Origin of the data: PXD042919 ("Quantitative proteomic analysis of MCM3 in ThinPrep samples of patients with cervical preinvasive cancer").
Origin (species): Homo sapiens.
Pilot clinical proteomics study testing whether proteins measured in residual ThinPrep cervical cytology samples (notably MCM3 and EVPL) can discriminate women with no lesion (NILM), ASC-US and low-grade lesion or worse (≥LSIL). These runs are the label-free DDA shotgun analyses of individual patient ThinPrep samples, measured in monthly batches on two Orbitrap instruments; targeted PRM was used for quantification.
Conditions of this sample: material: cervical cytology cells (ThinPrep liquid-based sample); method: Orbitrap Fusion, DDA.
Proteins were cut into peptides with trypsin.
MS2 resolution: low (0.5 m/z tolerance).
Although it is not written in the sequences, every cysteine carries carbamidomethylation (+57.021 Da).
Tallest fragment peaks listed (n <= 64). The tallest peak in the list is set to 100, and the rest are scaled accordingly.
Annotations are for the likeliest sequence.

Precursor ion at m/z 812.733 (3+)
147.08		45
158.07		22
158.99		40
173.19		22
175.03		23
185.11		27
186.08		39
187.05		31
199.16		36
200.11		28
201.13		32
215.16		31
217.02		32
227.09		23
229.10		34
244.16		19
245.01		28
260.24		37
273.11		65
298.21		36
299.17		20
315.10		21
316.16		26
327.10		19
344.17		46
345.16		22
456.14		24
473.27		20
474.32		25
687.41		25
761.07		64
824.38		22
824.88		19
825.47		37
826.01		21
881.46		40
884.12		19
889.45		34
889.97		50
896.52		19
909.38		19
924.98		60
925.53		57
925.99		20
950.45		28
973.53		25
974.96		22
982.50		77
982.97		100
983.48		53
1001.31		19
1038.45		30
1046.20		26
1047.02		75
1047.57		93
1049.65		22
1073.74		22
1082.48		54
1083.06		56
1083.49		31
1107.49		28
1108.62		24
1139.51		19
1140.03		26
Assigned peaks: 147.08 (y1 +K); 260.24 (y2 +I); 474.32 (y4 +TL); 687.41 (y12^2); 761.07 (y13^2 +F); 889.45 (y15^2 +QE); 924.98 (y16^2 +A); 982.97 (y17^2 +D); 1047.02 (y18^2 +E); 1082.48 (y19^2 +A); 1140.03 (y20^2 +N); 158.99 (b2 +SA); 273.11 (b3 +N); 344.17 (b4 +A); 473.27 (b5 +E); 1073.74 (y19-H2O^2); 327.10 (b4-NH3); 456.14 (b5-NH3); 316.16 (a4); 825.47 (y14^2 or b15^2)
Leading candidate: SANAEDAQEFSDVERAIETLIK
Certainty: secure, 99%
PTMs: none
Elemental formula: C103H166N28O40
Calculated mass: 2435.1816 Da
Backbone bonds with an ion: 11 of 21
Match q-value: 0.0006
Source protein: Protein S100-A14 (S100A14, Q9HCY8)
Protein positions: 6-27
Protein's organism: Homo sapiens
Measured neutral mass: 2435.177 Da